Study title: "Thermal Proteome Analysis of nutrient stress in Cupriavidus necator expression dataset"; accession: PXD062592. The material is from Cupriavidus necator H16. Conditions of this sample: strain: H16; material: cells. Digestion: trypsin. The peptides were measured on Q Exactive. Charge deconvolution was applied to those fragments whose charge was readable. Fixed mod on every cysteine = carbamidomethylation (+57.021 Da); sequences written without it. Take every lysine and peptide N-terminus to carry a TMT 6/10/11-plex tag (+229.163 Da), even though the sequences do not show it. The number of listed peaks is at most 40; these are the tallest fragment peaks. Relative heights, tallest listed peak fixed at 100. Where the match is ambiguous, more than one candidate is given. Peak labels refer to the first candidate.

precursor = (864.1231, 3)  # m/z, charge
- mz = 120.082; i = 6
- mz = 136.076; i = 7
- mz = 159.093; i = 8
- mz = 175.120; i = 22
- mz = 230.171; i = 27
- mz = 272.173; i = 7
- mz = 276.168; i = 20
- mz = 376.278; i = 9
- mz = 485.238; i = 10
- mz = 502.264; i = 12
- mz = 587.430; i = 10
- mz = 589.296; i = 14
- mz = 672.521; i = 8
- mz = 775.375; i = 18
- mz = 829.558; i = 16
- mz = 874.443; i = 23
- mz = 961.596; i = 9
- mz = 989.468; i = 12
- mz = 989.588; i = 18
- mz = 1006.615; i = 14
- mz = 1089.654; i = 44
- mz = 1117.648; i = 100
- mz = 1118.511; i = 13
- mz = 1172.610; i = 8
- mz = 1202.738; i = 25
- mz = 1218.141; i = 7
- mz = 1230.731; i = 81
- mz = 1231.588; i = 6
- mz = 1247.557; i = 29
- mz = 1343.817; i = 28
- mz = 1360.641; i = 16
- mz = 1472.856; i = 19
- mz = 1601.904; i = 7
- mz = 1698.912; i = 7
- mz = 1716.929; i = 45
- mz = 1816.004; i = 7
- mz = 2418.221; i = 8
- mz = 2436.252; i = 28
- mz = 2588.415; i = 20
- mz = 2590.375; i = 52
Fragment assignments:
159.093 W immonium
175.120 y1
230.171 tag ion
276.168 y2
485.238 y4-NH3
502.264 y4
587.430 b1
589.296 y5
672.521 a2
775.375 y6
829.558 b3
874.443 y7
961.596 a4
989.468 y8
989.588 b4
1089.654 a5
1117.648 b5
1118.511 y9
1202.738 a6
1230.731 b6
1247.557 y10
1343.817 b7
1360.641 y11
1472.856 b8
1601.904 b9
1698.912 b10-H2O
1716.929 b10
1816.004 b11
2590.375 parent
Candidate peptides:
1) KIECQLIEEDVWSPETR: confident, 99%
PTMs: only the fixed ones; Calculated monoisotopic mass: 2589.3514 Da; Matched intensity: 85%; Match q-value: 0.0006; Order not fixed by the main ion series: I2-E3, P14-E15